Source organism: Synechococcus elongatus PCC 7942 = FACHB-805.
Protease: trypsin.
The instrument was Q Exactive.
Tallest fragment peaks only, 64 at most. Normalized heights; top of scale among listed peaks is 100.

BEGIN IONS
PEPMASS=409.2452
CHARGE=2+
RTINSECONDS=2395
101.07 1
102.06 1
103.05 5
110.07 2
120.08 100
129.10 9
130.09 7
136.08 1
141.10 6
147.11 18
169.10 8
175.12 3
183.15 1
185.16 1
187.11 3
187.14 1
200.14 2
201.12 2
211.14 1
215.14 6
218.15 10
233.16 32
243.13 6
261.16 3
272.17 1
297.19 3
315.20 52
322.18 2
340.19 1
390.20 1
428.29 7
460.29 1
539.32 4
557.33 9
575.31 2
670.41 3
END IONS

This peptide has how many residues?
Length: 7 residues.

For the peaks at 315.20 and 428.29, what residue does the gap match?
The gap comes to 113.09. The residue that fits is leucine or isoleucine (L/I), residue mass 113.08.

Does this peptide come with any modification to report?
None.

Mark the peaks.
147.11: y(1) +K, 218.15: y(2) +A, 315.20: y(3) +P, 428.29: y(4) +L, 557.33: y(5) +E, 670.41: y(6) +I, 261.16: b(2) +FI, 390.20: b(3) +E, 129.10: y(1)-H2O, 130.09: y(1)-NH3, 200.14: y(2)-H2O, 201.12: y(2)-NH3, 297.19: y(3)-H2O, 539.32: y(5)-H2O, 233.16: a(2), 141.10: int. PA-CO, 169.10: int. PA, 183.15: int. LP-CO, 211.14: int. LP, 215.14: int. IE-CO, 243.13: int. IE, 322.18: int. ELP-H2O, 340.19: int. ELP, 102.06: immonium E, 120.08: immonium F

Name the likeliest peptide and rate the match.
FIELPAK 0.99

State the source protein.
Polyphosphate kinase (ppk, Q31MX3), residues 208 to 214; number of other genes with the same peptide: 1.